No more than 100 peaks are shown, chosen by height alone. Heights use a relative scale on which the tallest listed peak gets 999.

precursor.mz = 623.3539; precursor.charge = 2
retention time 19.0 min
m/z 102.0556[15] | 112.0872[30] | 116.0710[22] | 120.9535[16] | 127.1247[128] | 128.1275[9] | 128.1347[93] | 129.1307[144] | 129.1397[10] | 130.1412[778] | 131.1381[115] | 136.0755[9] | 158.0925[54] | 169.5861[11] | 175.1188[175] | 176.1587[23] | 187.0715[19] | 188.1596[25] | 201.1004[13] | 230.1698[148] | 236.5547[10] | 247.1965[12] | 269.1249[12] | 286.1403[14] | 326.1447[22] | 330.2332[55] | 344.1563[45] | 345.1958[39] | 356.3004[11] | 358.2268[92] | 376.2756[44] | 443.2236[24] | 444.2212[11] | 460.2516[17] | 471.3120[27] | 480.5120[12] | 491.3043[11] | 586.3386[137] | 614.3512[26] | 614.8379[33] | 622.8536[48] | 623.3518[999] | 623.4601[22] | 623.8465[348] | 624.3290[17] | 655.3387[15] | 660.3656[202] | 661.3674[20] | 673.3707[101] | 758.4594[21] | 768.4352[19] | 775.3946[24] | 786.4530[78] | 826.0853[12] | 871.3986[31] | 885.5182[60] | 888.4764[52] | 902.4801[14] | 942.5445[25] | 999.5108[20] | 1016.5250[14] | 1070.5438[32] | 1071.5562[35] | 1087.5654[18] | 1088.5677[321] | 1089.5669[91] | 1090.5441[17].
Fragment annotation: y1 = 175.12; y4 = 460.25; y6 = 660.37; y7 = 775.39; y8 = 888.48; b1 = 358.23; b2 = 471.31; b3 = 586.34; b4 = 673.37; b5 = 786.45; b6 = 885.52; b7 = 942.54; y1-NH3 = 158.09; y3-NH3 = 344.16; y4-NH3 = 443.22; a1 = 330.23; a5 = 758.46; precursor-H2O 2+ = 614.35; precursor-NH3 2+ = 614.84; precursor 2+ = 623.35; internal GE = 187.07; internal VGE = 286.14; immonium E = 102.06; immonium R-NH3 = 112.09; whole tag = 230.17; tag reporter = 127.12; tag reporter = 128.13; tag reporter = 128.13; tag reporter = 129.13; tag reporter = 129.14; tag reporter = 130.14; tag reporter = 131.14; y6 isotope = 661.37
Interpretation: (tmt)-QLDSIVGER
Confidence: 99%
PTMs: a TMT 6/10/11-plex tag on the N-terminus
Monoisotopic mass: 1244.6928 Da
Matched intensity: 73%
Cleavages seen: 8 of 8
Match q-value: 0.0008
Order not fixed by the main ion series: none

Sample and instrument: The sample originates from Gallus gallus. Digestion: trypsin. The measurements used Q Exactive Plus as the mass spectrometer and HCD for fragmentation.